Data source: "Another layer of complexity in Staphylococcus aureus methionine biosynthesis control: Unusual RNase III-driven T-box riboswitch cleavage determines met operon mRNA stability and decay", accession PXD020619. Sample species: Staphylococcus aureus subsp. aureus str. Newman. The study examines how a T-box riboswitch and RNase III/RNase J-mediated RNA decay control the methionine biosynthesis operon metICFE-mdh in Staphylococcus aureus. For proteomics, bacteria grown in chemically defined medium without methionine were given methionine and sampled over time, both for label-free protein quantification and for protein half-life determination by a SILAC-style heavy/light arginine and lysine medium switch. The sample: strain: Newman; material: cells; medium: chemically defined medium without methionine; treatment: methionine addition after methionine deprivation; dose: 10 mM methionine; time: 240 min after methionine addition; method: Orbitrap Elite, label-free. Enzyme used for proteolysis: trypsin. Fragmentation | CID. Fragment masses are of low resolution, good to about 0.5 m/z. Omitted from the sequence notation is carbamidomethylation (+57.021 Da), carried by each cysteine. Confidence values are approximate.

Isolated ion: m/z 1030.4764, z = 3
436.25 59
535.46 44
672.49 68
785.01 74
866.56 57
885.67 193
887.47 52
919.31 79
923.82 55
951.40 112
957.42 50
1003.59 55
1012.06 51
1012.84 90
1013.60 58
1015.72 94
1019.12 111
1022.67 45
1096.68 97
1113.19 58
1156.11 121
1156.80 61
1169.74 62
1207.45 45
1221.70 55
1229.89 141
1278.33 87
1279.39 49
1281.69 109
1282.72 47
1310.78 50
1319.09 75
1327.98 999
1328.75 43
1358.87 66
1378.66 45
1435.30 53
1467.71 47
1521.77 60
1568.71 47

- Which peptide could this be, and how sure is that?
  {"GYNTPVFSHQNLYTWGQCTYHVFNR": 0.99}

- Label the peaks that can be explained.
    1327.98 y(21)++ or b(22)++
  885.67 b(22)+++ or y(21)+++
  1229.89 y(19)++
  1156.11 y(18)++
  951.40 y(23)-H2O+++
  1281.69 y(10)
  1096.68 y(8)
  1278.33 b(21)++
  785.01 y(12)++
  672.49 y(5)
  1358.87 b(12)
  1521.77 b(13)
  1003.59 b(9)
  1435.30 y(23)++
  957.42 y(23)+++
  1467.71 y(11)
  1282.72 y(10) isotope
  1568.71 y(12)
  535.46 y(4)

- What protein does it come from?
  N-acetylmuramoyl-L-alanine amidase sle1 (sle1, P0C1U7), residues 218 to 242; it is shared, with other genes numbering 2.

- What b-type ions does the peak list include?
  b9, b12, b13 and b21.

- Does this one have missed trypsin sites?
  Count: 0.